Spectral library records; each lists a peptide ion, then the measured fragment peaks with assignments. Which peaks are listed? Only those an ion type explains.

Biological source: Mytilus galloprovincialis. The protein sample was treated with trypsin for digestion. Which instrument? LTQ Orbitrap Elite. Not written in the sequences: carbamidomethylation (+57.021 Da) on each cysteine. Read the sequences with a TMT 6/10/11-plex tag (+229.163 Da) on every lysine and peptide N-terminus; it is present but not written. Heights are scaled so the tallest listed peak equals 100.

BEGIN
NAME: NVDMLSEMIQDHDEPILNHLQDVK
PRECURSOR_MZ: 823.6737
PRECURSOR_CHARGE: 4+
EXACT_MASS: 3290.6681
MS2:
(101.071,5%) [imm Q]
(102.055,11%) [imm E]
(104.053,13%) [imm M]
(110.071,100%) [imm H]
(211.144,5%) [int PI]
(225.098,5%) [int DH-CO]
(230.170,22%) [whole tag]
(253.093,15%) [int DH]
(342.129,7%) [int DEP]
(344.214,9%) [b1]
(368.122,6%) [int DHD]
(376.276,34%) [y1]
(382.136,9%) [int HDE]
(443.283,8%) [b2]
(475.344,44%) [y2]
(496.180,6%) [int QDHD]
(497.164,7%) [int DHDE]
(558.308,54%) [b3]
(590.371,34%) [y3]
(689.349,57%) [b4]
(700.420,7%) [y4-H2O]
(701.403,20%) [y4-NH3]
(718.430,77%) [y4]
(802.435,31%) [b5]
(831.513,71%) [y5]
(871.454,17%) [b6-H2O]
(889.463,28%) [b6]
(943.932,6%) [b14^2+]
(968.575,20%) [y6]
(990.511,13%) [a7]
(1000.493,14%) [b7-H2O]
(1018.506,94%) [b7]
(1065.582,5%) [y7-NH3]
(1082.612,27%) [y7]
(1121.547,14%) [a8]
(1149.549,72%) [b8]
(1195.708,4%) [y8]
(1262.632,23%) [b9]
(1405.829,17%) [y10]
(1505.709,40%) [b11]
END
Certainty: secure

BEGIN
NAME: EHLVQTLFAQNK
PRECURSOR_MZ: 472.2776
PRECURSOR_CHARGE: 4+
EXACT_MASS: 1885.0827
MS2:
(101.070,24%) [imm Q]
(110.071,10%) [imm H]
(120.081,100%) [imm F]
(212.103,15%) [int QT-H2O]
(228.135,4%) [int VQ]
(230.114,3%) [int QT]
(230.170,37%) [whole tag]
(359.213,7%) [b1]
(376.276,24%) [y1]
(468.278,6%) [a2]
(490.319,65%) [y2]
(496.271,63%) [b2]
(581.357,4%) [a3]
(601.349,37%) [y3-NH3]
(609.355,70%) [b3]
(618.377,15%) [y3]
(672.386,9%) [y4-NH3]
(680.427,5%) [a4]
(689.414,5%) [y4]
(708.423,71%) [b4]
(836.485,15%) [b5]
(919.516,15%) [b6-H2O]
(937.526,5%) [b6]
END
Certainty: secure